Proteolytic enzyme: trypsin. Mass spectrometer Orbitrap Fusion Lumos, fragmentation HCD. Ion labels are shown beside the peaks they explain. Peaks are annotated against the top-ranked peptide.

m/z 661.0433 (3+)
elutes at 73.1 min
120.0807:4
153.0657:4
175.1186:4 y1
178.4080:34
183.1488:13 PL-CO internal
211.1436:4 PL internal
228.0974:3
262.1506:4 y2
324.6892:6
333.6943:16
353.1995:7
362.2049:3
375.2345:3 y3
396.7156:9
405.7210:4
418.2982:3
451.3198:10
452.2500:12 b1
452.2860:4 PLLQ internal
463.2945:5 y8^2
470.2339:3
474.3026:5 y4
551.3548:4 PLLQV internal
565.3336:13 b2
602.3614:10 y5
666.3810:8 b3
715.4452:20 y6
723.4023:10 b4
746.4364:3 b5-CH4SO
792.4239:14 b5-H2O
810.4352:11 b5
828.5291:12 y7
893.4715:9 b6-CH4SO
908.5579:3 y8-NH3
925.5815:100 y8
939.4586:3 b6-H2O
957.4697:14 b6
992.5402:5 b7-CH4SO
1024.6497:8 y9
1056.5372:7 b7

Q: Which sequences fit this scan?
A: [TMTpro]-M[Oxidation]ITGSM[Oxidation]VPLLQVISR
Assignment confidence: very strong

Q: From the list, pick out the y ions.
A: y1, y2, y3, y4, y5, y6, y7, y8 and y9.

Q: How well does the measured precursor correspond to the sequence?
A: Error +0.4 ppm vs. calculated m/z 661.0430.

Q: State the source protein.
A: Ubiquitin-protein ligase E3C (UBE3C, Q15386), residues 470 to 484.